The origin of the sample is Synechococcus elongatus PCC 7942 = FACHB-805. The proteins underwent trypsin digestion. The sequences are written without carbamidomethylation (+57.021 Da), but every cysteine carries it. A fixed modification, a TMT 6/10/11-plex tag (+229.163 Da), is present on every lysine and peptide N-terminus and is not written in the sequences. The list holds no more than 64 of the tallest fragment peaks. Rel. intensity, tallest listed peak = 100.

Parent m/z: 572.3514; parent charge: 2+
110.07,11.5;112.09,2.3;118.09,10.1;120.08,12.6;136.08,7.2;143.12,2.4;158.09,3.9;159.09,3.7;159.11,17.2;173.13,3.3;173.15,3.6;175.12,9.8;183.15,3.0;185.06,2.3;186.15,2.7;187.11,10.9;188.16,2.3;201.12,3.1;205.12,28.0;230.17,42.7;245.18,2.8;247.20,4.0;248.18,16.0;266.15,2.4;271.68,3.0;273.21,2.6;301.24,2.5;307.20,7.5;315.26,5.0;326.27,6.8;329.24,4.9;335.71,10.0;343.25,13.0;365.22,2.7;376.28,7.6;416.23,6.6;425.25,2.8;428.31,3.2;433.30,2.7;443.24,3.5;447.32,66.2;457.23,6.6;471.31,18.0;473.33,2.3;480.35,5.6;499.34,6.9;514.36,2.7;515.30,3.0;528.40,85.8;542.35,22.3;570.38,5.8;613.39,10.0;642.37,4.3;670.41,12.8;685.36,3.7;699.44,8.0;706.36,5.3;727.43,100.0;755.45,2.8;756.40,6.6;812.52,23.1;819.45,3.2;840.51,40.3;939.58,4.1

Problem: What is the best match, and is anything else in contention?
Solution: LQAAGGLVSV
Confidence: 0.99

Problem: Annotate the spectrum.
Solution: 118.09 y1 | 205.12 y2 | 343.25 b1 | 471.31 b2 | 542.35 b3 | 613.39 b4 | 670.41 b5 | 727.43 b6 | 840.51 b7 | 939.58 b8 | 187.11 y2-H2O | 315.26 a1 | 514.36 a3 | 699.44 a6 | 812.52 a7 | 230.17 whole tag

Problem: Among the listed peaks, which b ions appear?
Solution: b1, b2, b3, b4, b5, b6, b7 and b8.